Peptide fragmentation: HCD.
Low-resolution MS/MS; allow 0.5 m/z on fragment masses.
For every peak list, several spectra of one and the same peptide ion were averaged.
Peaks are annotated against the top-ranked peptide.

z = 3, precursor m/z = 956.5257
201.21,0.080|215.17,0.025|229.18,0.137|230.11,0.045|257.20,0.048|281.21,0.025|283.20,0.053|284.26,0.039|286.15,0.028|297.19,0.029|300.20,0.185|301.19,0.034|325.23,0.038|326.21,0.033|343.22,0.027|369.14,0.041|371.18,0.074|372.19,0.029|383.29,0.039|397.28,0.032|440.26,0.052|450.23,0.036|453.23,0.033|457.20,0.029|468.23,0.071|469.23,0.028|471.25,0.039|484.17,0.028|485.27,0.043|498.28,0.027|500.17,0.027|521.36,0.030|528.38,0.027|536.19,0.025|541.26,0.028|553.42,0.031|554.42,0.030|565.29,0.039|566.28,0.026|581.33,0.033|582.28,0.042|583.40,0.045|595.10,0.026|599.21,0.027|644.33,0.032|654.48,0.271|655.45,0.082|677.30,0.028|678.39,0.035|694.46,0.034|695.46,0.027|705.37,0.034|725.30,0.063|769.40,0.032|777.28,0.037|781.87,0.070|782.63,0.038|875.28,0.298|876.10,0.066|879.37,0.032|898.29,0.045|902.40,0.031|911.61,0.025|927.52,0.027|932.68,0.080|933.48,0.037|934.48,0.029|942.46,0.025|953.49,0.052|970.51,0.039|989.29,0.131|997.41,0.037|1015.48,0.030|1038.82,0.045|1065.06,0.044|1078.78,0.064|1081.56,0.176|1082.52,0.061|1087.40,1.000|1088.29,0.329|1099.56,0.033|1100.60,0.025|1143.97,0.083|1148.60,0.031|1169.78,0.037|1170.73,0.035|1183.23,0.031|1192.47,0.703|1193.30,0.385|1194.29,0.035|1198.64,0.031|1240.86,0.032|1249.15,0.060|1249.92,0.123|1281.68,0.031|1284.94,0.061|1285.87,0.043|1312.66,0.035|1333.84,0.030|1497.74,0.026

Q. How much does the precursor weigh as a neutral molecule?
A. Taking the proton mass 1.00728 off the m/z and then multiplying by 3 gives 2866.555 Da.

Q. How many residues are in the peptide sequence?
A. Length: 28 residues.

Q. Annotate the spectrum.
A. 201.21 -> a2, 229.18 -> b2, 300.20 -> b3, 371.18 -> b4, 485.27 -> b5, 582.28 -> b6, 583.40 -> y5, 654.48 -> y6, 655.45 -> y6 13C, 769.40 -> y7, 875.28 -> y17++, 932.68 -> y18++, 953.49 -> y9, 989.29 -> y19++, 1087.40 -> y21++, 1143.97 -> y22++, 1192.47 -> y23++, 1284.94 -> y25++

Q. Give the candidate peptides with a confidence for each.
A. DLAANPIPVLDGELVGALRPSDAPLTPR
Assignment confidence: 99%

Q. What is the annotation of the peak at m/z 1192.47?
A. The ion y23++ gives the peak at m/z 1192.47; it corresponds to the last 23 residues (PIPVLDGELVGALRPSDAPLTPR), charge 2+.

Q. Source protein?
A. FMN-dependent NADH:quinone oxidoreductase (azoR, P41407), residues 42 to 69.

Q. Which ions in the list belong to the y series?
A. y5, y6, y7, y9, y17, y18, y19, y21, y22, y23 and y25.

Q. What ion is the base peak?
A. That peak, m/z 1087.40, is y21++: the last 21 residues (PVLDGELVGALRPSDAPLTPR), charge 2+.